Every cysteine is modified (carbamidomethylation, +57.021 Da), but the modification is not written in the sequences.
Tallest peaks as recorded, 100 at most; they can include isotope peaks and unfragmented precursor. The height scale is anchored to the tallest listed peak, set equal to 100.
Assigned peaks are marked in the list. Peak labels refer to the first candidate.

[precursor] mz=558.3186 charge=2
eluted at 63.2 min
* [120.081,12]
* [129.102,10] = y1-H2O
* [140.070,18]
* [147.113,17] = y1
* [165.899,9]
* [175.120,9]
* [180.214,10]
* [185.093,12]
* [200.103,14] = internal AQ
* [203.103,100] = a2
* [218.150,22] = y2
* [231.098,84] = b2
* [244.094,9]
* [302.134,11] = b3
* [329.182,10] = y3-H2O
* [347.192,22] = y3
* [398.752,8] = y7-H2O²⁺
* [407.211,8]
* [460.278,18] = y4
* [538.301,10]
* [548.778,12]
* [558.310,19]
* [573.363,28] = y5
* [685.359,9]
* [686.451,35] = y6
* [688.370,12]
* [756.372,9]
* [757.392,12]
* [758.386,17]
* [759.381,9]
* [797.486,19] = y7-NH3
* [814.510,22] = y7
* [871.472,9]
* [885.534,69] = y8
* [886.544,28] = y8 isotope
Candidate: TEAQLLIEAK (prob. 0.99)
Modified residues: none | Formula: C49H86N12O17 | Calculated monoisotopic mass: 1114.6234 Da | Matched intensity: 72% | Observed mass: 1114.623 Da | Order not shown by the fragments: T1-E2

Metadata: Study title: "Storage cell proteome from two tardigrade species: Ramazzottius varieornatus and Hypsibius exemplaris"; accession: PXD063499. The study covers Ramazzottius varieornatus and Hypsibius exemplaris. Sample details: material: storage cells; treatment: starved 48 h. Cleavage enzyme: trypsin. The fragmentation method was HCD, and the measurements were made on Orbitrap Exploris 480.